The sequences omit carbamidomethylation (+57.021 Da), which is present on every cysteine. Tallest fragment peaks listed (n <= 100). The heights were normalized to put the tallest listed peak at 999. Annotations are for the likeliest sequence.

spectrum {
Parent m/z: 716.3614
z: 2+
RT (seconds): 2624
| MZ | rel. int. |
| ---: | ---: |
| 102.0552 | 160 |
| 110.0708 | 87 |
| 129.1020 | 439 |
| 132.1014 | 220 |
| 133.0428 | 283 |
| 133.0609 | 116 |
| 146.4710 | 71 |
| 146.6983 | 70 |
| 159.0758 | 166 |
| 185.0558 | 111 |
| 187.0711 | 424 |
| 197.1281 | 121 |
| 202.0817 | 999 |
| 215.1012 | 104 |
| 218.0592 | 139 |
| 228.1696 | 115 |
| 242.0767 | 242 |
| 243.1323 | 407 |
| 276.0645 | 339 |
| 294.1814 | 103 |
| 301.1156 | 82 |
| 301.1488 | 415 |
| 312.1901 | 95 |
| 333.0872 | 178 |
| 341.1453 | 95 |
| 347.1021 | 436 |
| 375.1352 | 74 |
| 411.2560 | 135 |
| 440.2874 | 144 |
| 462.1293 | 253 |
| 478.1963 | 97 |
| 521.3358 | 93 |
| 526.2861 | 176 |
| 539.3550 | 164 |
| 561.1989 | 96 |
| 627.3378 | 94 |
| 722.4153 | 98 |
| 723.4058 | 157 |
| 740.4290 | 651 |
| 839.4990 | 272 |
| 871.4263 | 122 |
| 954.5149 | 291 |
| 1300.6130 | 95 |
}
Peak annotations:
132.10: y_1
478.20: y_4
202.08: b_2
301.15: b_3
627.34: b_6
740.43: b_7
839.50: b_8
954.51: b_9
1300.61: b_12
243.13: y_2-H2O
185.06: b_2-NH3
722.42: b_7-H2O
723.41: b_7-NH3
159.08: int GE-CO
187.07: int GE
215.10: int VD
218.06: int CG
228.17: int VK
276.06: int DC
294.18: int PTI-H2O
312.19: int PTI
333.09: int DCG
347.10: int CGE
411.26: int PTIV
440.29: int KPTI
462.13: int DCGE
526.29: int PTIVD
102.06: immonium E
133.04: immonium C(cam)
Plausible peptides: {"SNVKPTIVDCGEL": "firm, 99%"}
Mods: only the fixed ones
Calculated monoisotopic mass: 1430.7075 Da
Precursor error: +0.5 ppm
Share of listed intensity explained: 79%
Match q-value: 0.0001
Source protein: Peptidyl-prolyl cis-trans isomerase (ASPBRDRAFT_42598, A0A1L9UMX5)
Species: Aspergillus brasiliensis

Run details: The sample was obtained from Aspergillus brasiliensis CBS 101740. Experimental condition: strain: CBS 101740; material: conidia; treatment: untreated control; dose: 0 J/cm2. Peptides were generated by digestion with trypsin. Instrument of acquisition: Q Exactive HF.